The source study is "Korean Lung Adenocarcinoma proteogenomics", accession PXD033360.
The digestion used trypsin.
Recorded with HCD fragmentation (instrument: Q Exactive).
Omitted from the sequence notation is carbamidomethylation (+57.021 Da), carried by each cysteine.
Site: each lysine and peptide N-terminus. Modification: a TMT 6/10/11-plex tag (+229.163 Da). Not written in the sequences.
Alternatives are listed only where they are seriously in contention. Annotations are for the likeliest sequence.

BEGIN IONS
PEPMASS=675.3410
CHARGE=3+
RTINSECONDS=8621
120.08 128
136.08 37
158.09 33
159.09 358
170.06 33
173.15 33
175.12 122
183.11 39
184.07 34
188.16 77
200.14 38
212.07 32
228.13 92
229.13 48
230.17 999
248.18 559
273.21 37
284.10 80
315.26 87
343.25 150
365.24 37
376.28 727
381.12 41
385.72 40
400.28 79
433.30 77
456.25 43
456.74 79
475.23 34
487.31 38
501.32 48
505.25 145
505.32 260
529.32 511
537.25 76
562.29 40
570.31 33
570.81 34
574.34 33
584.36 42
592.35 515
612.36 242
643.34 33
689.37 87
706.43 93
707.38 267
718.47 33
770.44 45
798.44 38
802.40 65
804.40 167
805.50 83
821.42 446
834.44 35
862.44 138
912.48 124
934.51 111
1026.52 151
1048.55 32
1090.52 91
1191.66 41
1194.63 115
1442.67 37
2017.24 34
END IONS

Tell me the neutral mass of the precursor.
Result 2023.001 Da; calc: (m/z − 1.00728) × 3.

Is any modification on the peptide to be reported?
Yes, it is modified: oxidation on M4.

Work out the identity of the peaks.
- y1 +K, 376.28
- y2 +E, 505.32
- y3 +S, 592.35
- y4 +D, 707.38
- y5 +N, 821.42
- y6 +L, 934.51
- y7 +N, 1048.55
- b1 +L, 343.25
- b2 +G, 400.28
- b3 +E, 529.32
- b5 +M[Oxidation]W, 862.44
- b7 +NN, 1090.52
- y2-H2O, 487.31
- y3-H2O, 574.34
- y4-H2O, 689.37
- y5-NH3, 804.40
- b4-CH4SO, 612.36
- b5-CH4SO, 798.44
- b6-CH4SO, 912.48
- b7-CH4SO, 1026.52
- a1, 315.26
- a3, 501.32
- a5, 834.44
- internal NL-CO, 200.14
- internal NL, 228.13
- imm. W, 159.09
- intact tag, 230.17

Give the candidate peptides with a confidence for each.
LGEM[Oxidation]WNNLNDSEK (high)

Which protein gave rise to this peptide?
High mobility group protein B3 (HMGB3, O15347), residues 127 to 139.